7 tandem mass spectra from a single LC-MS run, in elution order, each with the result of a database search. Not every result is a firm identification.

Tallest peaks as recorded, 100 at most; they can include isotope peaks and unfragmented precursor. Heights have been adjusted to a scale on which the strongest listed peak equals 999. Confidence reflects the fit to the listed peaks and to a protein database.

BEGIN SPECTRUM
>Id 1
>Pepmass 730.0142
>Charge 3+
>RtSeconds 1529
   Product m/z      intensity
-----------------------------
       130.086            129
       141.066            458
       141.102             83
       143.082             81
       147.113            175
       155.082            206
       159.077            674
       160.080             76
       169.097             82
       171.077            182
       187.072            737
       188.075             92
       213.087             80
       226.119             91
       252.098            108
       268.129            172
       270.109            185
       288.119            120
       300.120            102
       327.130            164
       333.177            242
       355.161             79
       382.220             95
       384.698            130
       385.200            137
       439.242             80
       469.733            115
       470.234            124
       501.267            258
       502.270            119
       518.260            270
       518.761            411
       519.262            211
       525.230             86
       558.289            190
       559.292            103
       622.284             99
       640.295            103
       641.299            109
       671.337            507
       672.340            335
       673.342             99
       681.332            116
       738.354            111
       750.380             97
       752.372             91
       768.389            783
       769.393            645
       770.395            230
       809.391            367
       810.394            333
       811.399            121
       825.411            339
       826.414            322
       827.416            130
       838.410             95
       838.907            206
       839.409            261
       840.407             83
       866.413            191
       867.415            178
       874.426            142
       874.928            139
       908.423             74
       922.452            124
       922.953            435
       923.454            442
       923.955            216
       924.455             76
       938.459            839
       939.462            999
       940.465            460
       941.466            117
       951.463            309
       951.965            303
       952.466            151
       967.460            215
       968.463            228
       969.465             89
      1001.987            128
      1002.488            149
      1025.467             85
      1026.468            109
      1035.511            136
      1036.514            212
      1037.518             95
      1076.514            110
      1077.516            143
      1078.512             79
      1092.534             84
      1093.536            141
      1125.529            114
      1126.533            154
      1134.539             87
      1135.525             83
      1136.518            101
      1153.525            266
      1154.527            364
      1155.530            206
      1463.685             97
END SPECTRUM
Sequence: GETGPAGRP[+15.9949]GEAGPP[+15.9949]GPP[+15.9949]GPAGEK
Conf.: 85%
Theoretical neutral mass: 2187.0192 Da
Labelled peaks:
939.462	y10 13C
938.459	y10
768.389	y8
187.072	b2
159.077	a2
769.393	y8 13C
671.337	y7
940.465	y10 13C2
1154.527	b13 13C
825.411	y9
672.340	y7 13C
826.414	y9 13C
518.260	y11^2
1153.525	b13
839.409	b9
501.267	y5
333.177	y3
770.395	y8 13C2
155.082	int. GP
1155.530	b13 13C2
558.289	y6
270.109	b3-H2O
171.077	int. P[+15.9949]G
147.113	y1
268.129	int. GPP[+15.9949]
327.130	b4-H2O
1126.533	a13 13C
1035.511	y11
384.698	y8^2
827.416	y9 13C2
130.086	y1-NH3
470.234	y10^2 13C
922.452	y20^2
288.119	b3
502.270	y5 13C
941.466	y10 13C3
469.733	y10^2
1125.529	a13
1026.468	b11 13C
559.292	y6 13C
300.120	int. P[+15.9949]GE
673.342	y7 13C2
750.380	y8-H2O
382.220	int. PAGR
838.410	y18^2
188.075	b2 13C
226.119	int. GPA
525.230	int. P[+15.9949]GEAGP
1025.467	b11
1092.534	y12
141.102	int. PA-CO
840.407	b9 13C
169.097	int. PA
143.082	int. P[+15.9949]G-CO
355.161	int. EAGP
160.080	a2 13C

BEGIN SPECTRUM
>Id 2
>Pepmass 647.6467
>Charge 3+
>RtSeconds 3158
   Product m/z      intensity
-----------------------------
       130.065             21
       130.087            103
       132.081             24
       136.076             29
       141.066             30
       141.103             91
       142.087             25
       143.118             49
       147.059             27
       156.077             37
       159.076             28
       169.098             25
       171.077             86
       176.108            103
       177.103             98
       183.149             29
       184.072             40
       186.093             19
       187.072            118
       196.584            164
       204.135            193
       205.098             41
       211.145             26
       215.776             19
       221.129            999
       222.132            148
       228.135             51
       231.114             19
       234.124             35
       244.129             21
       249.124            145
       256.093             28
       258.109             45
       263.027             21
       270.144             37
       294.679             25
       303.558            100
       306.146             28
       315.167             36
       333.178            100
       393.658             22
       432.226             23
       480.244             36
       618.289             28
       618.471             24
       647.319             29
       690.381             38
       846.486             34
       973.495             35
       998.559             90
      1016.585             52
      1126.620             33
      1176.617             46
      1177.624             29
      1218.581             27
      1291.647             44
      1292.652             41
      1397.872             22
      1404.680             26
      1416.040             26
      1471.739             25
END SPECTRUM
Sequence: TFGSGEADC[+57.0215]GLRPLFE[+57.0215]K
Conf.: 40%
Alternatives: TFGSGEADC[+57.0215]GLRPLFEK[+57.0215] (30%)
Labelled peaks, assuming the first:
221.129	a2
222.132	a2 13C
249.124	b2
187.072	int. GE
130.087	y1-NH3
333.178	y2
177.103	int. FG-CO
1016.585	y8
1176.617	y9
258.109	int. GEA
1291.647	y10
205.098	int. FG
1292.652	y10 13C
690.381	y5
315.167	y2-H2O
480.244	y3
846.486	y6
1177.624	y9 13C
183.149	int. PL-CO
159.076	int. GE-CO
306.146	b3
211.145	int. PL
231.114	b2-H2O

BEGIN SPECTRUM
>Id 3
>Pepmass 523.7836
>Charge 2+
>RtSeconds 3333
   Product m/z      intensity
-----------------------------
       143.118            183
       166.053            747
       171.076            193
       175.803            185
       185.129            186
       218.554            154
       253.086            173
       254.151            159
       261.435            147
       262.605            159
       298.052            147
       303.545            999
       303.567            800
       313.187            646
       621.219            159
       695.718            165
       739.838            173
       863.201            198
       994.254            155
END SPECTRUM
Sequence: IAQLPLTGSM[+15.9949]
Conf.: 65%
Labelled peaks:
166.053	y1
313.187	b3
185.129	b2
253.086	y2

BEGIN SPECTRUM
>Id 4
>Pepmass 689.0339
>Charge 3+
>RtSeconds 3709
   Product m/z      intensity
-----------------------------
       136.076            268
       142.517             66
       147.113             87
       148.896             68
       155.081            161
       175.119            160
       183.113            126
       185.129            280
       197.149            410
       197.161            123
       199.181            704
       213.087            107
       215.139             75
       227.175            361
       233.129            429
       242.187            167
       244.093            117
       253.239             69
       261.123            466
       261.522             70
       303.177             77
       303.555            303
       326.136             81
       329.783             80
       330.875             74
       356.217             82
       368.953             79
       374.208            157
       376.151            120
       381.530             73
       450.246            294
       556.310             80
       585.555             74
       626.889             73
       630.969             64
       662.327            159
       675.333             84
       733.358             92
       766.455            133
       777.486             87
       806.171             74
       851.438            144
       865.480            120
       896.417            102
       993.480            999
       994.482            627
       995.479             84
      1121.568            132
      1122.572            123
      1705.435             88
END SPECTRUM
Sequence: LLEVDPYLKPYAPDFQR as its M+1 isotope
Conf.: 99%
Theoretical neutral mass: 2063.0728 Da
Labelled peaks:
993.480	y8
199.181	a2
994.482	y8 13C
261.123	int. PY
233.129	int. PY-CO
227.175	b2
450.246	y3
136.076	Y immonium
242.187	int. LK
175.119	y1
662.327	y5
374.208	int. PYL
1121.568	y9
1122.572	y9 13C
376.151	int. DPY
213.087	int. DP
896.417	y7
733.358	y6
995.479	y8 13C2
356.217	b3
303.177	y2

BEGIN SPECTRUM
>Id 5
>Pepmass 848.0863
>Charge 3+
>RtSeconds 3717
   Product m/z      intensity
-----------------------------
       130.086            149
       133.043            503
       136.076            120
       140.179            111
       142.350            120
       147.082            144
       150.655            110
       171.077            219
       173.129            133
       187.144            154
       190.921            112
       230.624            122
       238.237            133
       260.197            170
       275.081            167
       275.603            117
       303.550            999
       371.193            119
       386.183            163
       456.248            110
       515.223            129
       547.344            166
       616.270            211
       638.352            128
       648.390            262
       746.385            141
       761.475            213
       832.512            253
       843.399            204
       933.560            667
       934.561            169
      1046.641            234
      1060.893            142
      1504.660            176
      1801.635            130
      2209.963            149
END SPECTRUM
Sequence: TFHETLNC[+57.0215]C[+57.0215]GSSTLTALTTSVLK as its M+1 isotope
Conf.: 99%
Theoretical neutral mass: 2540.2251 Da
Labelled peaks:
933.560	y9
133.043	C(cam) immonium
648.390	y6
832.512	y8
1046.641	y10
761.475	y7
616.270	b5
843.399	b7
260.197	y2
934.561	y9 13C
547.344	y5
386.183	b3
130.086	y1-NH3
515.223	b4

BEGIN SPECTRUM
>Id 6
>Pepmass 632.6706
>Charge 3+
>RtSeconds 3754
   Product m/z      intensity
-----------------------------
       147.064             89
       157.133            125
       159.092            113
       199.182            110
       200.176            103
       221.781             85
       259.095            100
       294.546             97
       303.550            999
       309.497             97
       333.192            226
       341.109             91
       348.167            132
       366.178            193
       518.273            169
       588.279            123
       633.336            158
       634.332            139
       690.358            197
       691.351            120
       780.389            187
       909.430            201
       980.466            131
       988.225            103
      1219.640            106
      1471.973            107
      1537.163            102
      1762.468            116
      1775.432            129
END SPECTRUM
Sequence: Q[+0.9840]HVVSVEEALLATGQWK
Conf.: 90%
Theoretical neutral mass: 1894.9789 Da
Labelled peaks:
333.192	y2
909.430	b8
690.358	y6
366.178	b3
780.389	b7
518.273	y4
348.167	b3-H2O
980.466	b9
159.092	W immonium

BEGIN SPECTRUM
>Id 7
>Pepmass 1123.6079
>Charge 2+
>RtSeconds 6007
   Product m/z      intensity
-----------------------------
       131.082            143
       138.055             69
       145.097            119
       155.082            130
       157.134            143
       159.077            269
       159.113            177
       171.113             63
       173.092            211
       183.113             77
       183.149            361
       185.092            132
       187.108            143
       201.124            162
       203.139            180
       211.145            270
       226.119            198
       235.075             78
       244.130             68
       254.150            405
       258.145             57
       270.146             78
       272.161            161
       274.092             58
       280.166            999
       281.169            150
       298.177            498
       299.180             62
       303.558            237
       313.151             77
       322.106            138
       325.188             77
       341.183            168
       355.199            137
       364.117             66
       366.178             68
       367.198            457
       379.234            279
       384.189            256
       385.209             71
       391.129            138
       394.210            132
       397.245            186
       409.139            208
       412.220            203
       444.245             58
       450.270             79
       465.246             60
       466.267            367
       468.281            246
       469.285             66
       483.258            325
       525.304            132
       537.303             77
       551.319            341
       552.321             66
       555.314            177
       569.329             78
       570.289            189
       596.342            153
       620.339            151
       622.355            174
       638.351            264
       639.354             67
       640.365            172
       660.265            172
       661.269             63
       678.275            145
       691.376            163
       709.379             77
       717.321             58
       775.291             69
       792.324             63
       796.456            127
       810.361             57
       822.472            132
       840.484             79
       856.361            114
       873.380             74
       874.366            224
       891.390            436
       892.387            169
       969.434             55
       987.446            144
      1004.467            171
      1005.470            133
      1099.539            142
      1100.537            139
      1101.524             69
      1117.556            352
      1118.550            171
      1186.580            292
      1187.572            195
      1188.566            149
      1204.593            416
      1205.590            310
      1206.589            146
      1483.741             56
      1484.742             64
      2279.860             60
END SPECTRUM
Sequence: SSM[+15.9949]SPTANVLLSPLSVATALSAL
Conf.: 90%
Theoretical neutral mass: 2245.1875 Da
Termini: one end was not made by the enzyme
Labelled peaks:
280.166	int. LSP-H2O
298.177	int. LSP
891.390	b9
1204.593	b12
1117.556	b11
483.258	int. PTANV
1205.590	b12 13C
1186.580	b12-H2O
384.189	int. PTAN
468.281	int. PLSVA
874.366	b9-NH3
409.139	b4
226.119	int. ATA-H2O
397.245	int. PLSV
203.139	y2
660.265	b7-H2O
1118.550	b11 13C
1004.467	b10
892.387	b9 13C
272.161	y3-H2O
596.342	int. PTANVL
281.169	int. LSP-H2O 13C
1206.589	b12 13C2
678.275	b7
987.446	b10-NH3
1099.539	b11-H2O
1100.537	b11-H2O 13C
322.106	b3
391.129	b4-H2O
1005.470	b10 13C
270.146	int. PTA
569.329	int. PLSVAT
873.380	b9-H2O
385.209	int. SPLS
775.291	b8-NH3
244.130	int. ATA
469.285	int. PLSVA 13C
1484.742	b15-NH3
661.269	b7-H2O 13C
792.324	b8
299.180	int. LSP 13C
258.145	int. SVA
1483.741	b15-H2O

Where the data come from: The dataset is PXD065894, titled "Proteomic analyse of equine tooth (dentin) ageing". Species of origin: Equus caballus. Sample details: material: dentin. The protease used was trypsin. MS instrument: Q Exactive HF.